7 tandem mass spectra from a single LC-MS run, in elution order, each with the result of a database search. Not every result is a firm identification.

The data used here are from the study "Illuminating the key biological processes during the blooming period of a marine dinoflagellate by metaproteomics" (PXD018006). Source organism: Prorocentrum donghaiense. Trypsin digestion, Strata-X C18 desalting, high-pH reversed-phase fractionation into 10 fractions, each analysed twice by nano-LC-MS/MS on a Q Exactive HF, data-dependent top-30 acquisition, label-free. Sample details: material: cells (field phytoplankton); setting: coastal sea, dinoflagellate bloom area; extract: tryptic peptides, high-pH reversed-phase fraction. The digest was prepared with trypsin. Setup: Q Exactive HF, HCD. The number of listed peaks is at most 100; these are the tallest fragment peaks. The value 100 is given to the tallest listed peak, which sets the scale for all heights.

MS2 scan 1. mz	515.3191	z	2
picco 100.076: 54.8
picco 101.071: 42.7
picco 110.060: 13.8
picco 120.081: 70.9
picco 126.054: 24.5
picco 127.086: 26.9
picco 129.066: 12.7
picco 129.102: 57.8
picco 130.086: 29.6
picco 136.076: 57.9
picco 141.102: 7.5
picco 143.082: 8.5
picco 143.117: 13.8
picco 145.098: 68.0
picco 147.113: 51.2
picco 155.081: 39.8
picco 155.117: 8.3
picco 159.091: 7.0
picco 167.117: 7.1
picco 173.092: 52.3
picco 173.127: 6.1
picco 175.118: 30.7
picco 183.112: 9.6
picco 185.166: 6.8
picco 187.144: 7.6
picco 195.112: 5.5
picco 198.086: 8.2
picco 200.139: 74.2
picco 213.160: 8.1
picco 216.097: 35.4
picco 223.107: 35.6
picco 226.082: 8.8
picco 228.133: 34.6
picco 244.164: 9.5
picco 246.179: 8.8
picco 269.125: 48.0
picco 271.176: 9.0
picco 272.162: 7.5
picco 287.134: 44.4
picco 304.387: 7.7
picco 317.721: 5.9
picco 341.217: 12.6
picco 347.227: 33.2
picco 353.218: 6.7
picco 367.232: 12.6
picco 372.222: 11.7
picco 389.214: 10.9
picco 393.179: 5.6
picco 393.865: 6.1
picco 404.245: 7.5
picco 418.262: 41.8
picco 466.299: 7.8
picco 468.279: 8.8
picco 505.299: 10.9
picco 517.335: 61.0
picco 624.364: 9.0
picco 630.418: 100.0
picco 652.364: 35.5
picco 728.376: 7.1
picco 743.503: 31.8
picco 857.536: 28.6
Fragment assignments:
129.102  y1-18
130.086  y1-17
145.098  a2
147.113  y1
155.081  b2-18
173.092  b2
185.166  internal IV-28
198.086  internal TN-18
200.139  internal NI-28
213.160  internal IV
216.097  internal TN
228.133  internal NI
246.179  y2
269.125  b3-18
272.162  internal VAT
287.134  b3
341.217  internal NII
347.227  y3
418.262  y4
517.335  y5
630.418  y6
743.503  y7
857.536  y8
Top candidate: ATNIIVATVK, very strong, 99%
Modified residues: none
Matched intensity: 58%
Termini: one end was not made by the enzyme
Order not fixed by the main ion series: A1-T2

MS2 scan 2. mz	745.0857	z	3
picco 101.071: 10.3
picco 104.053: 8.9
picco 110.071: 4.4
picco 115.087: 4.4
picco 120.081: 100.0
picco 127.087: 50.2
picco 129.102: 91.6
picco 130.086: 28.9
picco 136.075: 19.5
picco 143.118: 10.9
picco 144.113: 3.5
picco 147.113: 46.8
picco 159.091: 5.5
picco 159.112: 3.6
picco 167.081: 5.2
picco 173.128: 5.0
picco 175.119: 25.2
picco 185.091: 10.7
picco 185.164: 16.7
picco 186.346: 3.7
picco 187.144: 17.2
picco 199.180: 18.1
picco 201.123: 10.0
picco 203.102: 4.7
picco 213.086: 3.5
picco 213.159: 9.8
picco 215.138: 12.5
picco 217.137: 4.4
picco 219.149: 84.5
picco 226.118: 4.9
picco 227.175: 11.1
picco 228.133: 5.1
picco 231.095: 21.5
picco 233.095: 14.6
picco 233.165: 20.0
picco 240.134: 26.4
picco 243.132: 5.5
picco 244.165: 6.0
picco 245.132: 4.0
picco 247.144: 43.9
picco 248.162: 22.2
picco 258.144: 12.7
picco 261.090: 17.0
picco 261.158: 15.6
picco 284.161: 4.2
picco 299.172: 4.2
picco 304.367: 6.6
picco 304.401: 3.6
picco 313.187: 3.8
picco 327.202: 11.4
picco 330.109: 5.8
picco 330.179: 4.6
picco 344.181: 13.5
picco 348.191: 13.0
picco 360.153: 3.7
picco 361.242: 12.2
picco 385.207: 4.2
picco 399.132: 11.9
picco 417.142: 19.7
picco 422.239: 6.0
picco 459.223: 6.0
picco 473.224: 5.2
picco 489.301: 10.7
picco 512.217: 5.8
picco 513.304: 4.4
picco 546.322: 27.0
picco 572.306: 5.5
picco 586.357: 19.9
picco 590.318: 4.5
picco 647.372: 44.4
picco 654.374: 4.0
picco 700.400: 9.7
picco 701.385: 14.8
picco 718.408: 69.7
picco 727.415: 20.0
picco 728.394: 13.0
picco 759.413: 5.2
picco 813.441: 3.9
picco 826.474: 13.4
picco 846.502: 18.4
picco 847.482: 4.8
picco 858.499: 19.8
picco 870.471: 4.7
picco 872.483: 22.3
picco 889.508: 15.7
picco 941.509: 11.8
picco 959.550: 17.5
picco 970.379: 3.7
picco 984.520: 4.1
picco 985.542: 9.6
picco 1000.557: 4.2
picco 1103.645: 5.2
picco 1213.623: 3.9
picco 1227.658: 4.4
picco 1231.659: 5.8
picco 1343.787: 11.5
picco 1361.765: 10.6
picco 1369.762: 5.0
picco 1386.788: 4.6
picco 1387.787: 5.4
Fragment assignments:
120.081  imm. F
129.102  y1-18
130.086  y1-17
147.113  y1
167.081  internal PS-18
173.128  internal VT-28
185.091  internal PS
187.144  internal TI-28
201.123  internal VT
203.102  internal TE-28
213.086  internal TE-18
215.138  internal TI
219.149  a2
231.095  internal TE
240.134  internal EK-18
243.132  internal EL
247.144  b2
248.162  y2
258.144  internal EK
284.161  internal PSV
299.172  internal GGAL
313.187  internal KPS
330.179  b3-18
344.181  internal TEL
348.191  b3
361.242  y3
385.207  internal PSVT
459.223  b4-18
473.224  internal TELE
489.301  y5
546.322  y6
572.306  b5-18
590.318  b5
647.372  y7
700.400  y8-18
701.385  y8-17
718.408  y8
872.483  y9-17
889.508  y9
985.542  y19-17(2+)
1103.645  y11
1231.659  b11
1369.762  y14-17
1386.788  y14
1387.787  y14+i
Top candidate: VFTELEKPSVTIK(carb)ATGGALTK, strong, 90%
Modified residues: carbamylation on K13
Matched intensity: 61%
Order not fixed by the main ion series: V1-F2, E4-L5, E6-K7, P8-V10, G17-A18

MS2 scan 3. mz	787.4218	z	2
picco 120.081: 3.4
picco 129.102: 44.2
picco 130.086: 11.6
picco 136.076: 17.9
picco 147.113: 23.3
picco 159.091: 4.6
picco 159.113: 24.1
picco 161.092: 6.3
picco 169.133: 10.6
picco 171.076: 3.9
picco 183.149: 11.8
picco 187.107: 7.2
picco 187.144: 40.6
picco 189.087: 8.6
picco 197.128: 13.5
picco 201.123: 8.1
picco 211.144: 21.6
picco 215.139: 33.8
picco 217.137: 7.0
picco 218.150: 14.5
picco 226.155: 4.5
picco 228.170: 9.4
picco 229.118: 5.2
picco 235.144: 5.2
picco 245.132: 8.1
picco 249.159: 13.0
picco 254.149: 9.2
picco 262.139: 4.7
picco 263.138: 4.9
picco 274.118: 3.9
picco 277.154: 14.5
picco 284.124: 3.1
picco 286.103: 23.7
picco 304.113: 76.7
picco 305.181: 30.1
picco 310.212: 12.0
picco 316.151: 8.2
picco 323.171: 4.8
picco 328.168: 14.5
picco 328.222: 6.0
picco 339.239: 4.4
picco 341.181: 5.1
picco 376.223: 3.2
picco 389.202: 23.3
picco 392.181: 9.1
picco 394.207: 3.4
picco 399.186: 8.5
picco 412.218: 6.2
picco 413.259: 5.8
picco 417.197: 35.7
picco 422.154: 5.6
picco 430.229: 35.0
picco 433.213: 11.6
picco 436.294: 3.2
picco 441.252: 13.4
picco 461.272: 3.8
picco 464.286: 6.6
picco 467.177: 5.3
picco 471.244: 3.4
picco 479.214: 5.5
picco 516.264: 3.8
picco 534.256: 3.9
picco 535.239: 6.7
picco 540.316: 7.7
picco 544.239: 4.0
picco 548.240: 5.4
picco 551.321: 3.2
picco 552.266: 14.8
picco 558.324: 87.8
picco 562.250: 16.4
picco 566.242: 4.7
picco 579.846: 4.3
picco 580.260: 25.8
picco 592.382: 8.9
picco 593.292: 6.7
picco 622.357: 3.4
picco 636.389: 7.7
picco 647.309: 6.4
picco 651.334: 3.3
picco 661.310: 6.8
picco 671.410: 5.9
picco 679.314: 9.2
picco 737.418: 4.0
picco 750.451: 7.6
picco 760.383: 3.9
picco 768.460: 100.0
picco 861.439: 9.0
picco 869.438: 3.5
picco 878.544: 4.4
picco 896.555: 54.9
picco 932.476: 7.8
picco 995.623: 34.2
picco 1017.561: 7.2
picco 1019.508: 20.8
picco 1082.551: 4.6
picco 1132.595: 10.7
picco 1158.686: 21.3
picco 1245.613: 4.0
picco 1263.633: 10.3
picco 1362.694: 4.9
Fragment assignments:
183.149  a2
211.144  b2
310.212  b3
413.259  a4
433.213  y4
441.252  b4
548.240  y5
647.309  y6
861.439  y8
932.476  y9
1019.508  y10
1132.595  y11
1245.613  y12-18
1263.633  y12
1362.694  y13
Top candidate: LPVMLSATIVDNSGR as its M+1 isotope, strong, 90%
Modified residues: none
Matched intensity: 12%
Order not fixed by the main ion series: L1-P2, T8-I9, N12-R15

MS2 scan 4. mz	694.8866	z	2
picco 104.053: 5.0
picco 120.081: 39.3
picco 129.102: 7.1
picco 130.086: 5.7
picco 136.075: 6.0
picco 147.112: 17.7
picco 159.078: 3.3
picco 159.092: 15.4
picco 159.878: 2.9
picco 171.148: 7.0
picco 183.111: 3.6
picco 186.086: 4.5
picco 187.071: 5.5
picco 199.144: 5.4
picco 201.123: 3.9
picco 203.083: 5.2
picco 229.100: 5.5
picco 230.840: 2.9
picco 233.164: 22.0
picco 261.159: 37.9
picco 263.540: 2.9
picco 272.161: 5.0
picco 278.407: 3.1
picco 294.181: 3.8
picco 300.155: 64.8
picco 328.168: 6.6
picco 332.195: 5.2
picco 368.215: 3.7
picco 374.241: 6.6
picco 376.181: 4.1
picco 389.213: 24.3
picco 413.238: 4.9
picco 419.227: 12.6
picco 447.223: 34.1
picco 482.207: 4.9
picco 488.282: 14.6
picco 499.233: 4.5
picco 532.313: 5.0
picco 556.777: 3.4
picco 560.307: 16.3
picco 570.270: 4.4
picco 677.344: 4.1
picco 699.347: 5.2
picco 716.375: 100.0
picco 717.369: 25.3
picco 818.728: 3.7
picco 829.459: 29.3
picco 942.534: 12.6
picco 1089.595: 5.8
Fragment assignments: none made
Top candidate: unidentified

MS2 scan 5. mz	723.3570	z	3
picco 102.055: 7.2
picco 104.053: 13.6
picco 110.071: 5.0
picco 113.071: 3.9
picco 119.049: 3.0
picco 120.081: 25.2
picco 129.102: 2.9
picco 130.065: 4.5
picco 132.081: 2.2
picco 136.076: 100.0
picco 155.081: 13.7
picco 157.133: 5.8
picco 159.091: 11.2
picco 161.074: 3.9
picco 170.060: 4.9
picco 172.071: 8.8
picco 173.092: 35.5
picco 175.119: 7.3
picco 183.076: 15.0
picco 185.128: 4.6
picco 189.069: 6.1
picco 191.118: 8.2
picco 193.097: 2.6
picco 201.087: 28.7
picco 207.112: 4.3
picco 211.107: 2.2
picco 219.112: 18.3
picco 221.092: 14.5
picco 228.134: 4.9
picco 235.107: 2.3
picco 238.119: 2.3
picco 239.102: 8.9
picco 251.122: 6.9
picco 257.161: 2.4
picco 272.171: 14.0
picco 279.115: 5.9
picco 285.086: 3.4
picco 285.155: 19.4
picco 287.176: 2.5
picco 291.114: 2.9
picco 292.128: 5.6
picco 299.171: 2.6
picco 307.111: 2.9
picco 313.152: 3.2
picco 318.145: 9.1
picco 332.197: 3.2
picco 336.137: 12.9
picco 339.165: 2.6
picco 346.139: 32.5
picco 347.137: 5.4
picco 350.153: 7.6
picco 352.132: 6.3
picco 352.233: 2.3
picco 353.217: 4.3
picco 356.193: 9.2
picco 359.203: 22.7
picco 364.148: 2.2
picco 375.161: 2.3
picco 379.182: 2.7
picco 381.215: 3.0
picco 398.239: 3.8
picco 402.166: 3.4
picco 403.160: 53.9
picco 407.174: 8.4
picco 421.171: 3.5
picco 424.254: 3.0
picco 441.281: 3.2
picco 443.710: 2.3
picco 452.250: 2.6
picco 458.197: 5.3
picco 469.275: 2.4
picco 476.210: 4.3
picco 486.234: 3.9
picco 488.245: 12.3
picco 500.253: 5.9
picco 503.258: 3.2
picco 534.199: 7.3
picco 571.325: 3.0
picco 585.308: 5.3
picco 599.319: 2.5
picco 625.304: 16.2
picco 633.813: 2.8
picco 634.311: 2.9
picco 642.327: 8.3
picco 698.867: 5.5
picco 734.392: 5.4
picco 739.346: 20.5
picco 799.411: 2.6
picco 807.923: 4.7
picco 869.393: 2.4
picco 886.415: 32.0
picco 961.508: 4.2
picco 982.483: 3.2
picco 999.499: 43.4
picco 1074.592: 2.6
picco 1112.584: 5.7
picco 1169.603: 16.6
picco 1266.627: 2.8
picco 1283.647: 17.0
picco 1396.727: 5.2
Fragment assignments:
102.055  a1
104.053  imm. M
110.071  imm. H
120.081  imm. F
136.076  imm. Y
157.133  internal AL-28
161.074  internal GM-28
172.071  internal NG
173.092  a2
175.119  y1
183.076  b2-18
185.128  internal AL
189.069  internal GM
191.118  internal FA-28
193.097  internal YG-28
201.087  b2
207.112  internal AY-28
219.112  internal FA
221.092  internal YG
228.134  internal LN
235.107  internal AY
251.122  internal MF-28
272.171  y2
279.115  internal MF
285.155  internal LNG
292.128  internal AYG
299.171  internal ALN
332.197  internal FAL
336.137  internal GMF
346.139  b3-18
350.153  internal MFA
352.132  internal YGM
356.193  internal ALNG
359.203  y3
364.148  b3
398.239  internal LNGI
403.160  b4-18
407.174  internal GMFA
421.171  b4
443.710  y7(2+)
488.245  y4
500.253  y8(2+)
534.199  b5-18
585.308  y10(2+)
625.304  y5
633.813  y11-17(2+)
634.311  y11-17(2+)+i
642.327  y11(2+)
698.867  y12(2+)
734.392  y13(2+)
739.346  y6
799.411  y14-17(2+)
807.923  y14(2+)
869.393  y7-17
886.415  y7
999.499  y8
1112.584  y9
1169.603  y10
1266.627  y11-17
1283.647  y11
1396.727  y12
Top candidate: EAYGMFALNGILFNHESPR as its M+2 isotope, very strong, 99%
Modified residues: none
Matched intensity: 83%
Order not fixed by the main ion series: E1-A2

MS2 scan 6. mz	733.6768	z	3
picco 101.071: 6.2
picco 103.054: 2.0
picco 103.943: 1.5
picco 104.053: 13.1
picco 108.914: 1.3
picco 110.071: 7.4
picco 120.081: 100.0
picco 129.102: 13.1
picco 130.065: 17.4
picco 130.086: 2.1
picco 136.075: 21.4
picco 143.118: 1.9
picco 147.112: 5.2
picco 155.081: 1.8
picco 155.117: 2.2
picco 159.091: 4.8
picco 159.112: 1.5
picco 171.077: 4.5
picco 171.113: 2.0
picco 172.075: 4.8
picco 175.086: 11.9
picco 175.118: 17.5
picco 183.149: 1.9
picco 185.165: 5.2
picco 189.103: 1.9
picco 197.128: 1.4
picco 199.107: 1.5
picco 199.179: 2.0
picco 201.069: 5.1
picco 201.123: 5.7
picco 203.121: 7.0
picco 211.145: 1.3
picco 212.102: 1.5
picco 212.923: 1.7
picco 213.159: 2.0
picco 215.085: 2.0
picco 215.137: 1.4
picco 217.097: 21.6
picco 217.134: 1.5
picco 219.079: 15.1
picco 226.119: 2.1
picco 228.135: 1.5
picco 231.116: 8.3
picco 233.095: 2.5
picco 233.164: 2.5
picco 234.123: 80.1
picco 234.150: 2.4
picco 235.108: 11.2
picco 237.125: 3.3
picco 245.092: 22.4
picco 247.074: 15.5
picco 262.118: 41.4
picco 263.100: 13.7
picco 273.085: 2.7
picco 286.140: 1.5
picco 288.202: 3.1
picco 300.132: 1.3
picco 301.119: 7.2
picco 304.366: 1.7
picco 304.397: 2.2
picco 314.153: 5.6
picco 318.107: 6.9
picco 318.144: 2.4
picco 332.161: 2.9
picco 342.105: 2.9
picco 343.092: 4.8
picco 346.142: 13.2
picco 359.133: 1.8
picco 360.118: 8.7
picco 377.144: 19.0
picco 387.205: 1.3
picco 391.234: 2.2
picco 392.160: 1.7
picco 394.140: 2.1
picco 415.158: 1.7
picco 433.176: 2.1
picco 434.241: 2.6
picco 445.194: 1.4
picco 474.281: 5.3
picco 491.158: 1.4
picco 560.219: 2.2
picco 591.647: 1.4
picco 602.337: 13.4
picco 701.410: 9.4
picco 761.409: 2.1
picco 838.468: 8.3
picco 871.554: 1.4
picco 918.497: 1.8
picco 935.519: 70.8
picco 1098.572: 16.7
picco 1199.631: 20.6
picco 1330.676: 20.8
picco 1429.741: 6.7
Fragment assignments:
101.071  imm. Q
104.053  imm. M
110.071  imm. H
120.081  imm. F
136.075  imm. Y
159.091  imm. W
175.118  y1
203.121  internal MV-28
215.085  internal MT-18
219.079  internal N(deam)M-28
228.135  internal VQ
231.116  internal MV
233.095  internal MT
234.123  a2
235.108  internal FD-28
245.092  b2-17
247.074  internal N(deam)M
262.118  b2
263.100  internal FD
288.202  y2
314.153  internal VMT-18
332.161  internal VMT
346.142  internal N(deam)MV
359.133  b3-18
360.118  b3-17
377.144  b3
394.140  internal FN(deam)M
474.281  y3
602.337  y4
701.410  y5
761.409  internal PHVQWL
838.468  y6
918.497  y7-17
935.519  y7
1098.572  y8
1199.631  y9
1330.676  y10
1429.741  y11
Top candidate: NFDFN(deam)MVMTYPHVQWLR, strong, 85%; NFDFNMVMTYPHVQWLR as its M+1 isotope, very weak, 5%
A deamidated peptide is hard to tell from a heavier isotope of the unmodified one.
Modified residues: deamidation on N5
Matched intensity: 76%
Order not fixed by the main ion series: N1-F2, F4-M6

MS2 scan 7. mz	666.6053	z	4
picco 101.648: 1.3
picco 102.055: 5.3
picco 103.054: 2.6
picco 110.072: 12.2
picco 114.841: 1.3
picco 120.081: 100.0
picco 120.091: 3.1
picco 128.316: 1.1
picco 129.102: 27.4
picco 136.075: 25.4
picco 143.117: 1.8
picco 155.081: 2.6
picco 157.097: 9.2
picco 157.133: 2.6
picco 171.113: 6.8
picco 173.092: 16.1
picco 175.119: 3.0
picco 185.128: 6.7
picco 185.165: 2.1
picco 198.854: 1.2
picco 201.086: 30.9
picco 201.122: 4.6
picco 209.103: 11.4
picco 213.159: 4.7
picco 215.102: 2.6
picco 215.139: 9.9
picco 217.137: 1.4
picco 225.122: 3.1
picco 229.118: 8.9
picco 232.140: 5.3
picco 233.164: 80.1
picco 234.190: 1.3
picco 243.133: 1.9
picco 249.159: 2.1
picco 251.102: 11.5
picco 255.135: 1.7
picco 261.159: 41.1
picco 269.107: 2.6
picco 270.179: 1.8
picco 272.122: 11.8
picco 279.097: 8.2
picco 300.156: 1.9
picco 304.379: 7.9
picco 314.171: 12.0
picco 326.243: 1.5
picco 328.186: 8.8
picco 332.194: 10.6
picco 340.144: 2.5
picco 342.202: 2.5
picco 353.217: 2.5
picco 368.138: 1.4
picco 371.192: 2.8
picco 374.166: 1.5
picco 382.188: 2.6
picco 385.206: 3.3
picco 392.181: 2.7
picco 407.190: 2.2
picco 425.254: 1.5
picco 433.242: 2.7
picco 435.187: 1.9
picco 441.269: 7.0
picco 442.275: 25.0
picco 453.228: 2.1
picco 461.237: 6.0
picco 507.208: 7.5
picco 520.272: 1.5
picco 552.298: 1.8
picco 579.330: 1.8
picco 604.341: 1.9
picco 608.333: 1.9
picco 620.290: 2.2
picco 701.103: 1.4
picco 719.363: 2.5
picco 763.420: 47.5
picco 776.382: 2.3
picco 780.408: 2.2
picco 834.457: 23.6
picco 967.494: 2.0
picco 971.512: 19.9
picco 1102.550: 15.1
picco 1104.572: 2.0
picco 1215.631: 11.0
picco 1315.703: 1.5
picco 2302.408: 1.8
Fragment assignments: none made
Top candidate: unidentified